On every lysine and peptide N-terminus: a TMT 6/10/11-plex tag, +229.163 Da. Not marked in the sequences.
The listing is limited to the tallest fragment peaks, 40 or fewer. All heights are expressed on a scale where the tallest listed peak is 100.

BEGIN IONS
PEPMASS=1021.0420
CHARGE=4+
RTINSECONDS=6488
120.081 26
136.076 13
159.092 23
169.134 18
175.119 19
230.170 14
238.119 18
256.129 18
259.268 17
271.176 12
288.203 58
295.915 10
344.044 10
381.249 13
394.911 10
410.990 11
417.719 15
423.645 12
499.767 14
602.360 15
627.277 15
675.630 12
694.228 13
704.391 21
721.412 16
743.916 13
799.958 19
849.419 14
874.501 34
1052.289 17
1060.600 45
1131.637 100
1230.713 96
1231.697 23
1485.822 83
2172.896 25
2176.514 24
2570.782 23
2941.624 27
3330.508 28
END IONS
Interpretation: FREGDIIAVPTGIVFWMYNDQDTPVIAVSLTDIR (fairly confident)
Chemical formula: C184[13C]4H291N44[15N]O54S
Matched intensity: 63%
Bond coverage: 10 of 33
Neutral mass: 4080.139 Da
Fragment annotation:
120.081	imm F
136.076	imm Y
159.092	imm W
175.119	y1
230.170	tag ion
238.119	internal PTG-H2O
256.129	internal PTG
271.176	y2-NH3
288.203	y2
381.249	internal IAVP
417.719	b5++
704.391	y6
799.958	b13++
874.501	y8
1060.600	b7
1131.637	b8
1230.713	b9
1485.822	b12

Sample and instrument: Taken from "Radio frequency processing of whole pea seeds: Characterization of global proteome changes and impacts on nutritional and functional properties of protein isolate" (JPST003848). Species: Lathyrus oleraceus subsp. oleraceus. Proteins were proteolysed with trypsin. Analysis was carried out on Q Exactive.